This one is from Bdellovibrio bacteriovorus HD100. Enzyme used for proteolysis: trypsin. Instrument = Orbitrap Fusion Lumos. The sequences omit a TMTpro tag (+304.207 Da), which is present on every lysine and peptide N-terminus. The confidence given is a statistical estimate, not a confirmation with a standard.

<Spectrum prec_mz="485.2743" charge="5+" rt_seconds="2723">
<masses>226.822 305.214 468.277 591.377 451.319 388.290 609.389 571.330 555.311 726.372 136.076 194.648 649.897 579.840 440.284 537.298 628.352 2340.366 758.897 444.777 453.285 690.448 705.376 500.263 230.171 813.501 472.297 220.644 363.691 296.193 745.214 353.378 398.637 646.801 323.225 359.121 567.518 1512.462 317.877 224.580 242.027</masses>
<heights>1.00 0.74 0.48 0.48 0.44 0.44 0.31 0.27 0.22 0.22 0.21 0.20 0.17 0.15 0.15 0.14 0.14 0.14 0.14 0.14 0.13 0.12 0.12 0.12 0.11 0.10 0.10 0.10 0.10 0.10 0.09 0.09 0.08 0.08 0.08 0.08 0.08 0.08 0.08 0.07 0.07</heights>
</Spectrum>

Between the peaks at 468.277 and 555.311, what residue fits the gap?
With a residue mass of 87.032, serine (S) matches the gap of 87.034.

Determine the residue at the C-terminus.
Lysine (K).

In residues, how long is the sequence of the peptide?
14 residues in total.

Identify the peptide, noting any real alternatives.
YSNGKNEDPTVGTK
Estimated confidence: 99%

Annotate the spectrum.
cleaved tag (305.214), b1 (468.277), y3-H2O (591.377), y1 (451.319), y3 (609.389), b5-NH3^2 (571.330), b2 (555.311), b4 (726.372), immonium Y (136.076), b5^2 (579.840), a1 (440.284), b2-H2O (537.298), b6-NH3^2 (628.352), b8^2 (758.897), y6-H2O^2 (444.777), y4-H2O (690.448), y3-H2O^2 (296.193), NED internal (359.121)

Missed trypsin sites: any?
After K5; 1 in total.

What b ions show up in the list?
b1, b2, b4, b5 and b8.

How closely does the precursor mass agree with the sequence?
The theoretical value, m/z 485.2737, yields a relative error of +1.2 ppm.

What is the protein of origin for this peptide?
Major outer membrane protein (Bd0427, Q6MQN4), residues 136 to 149.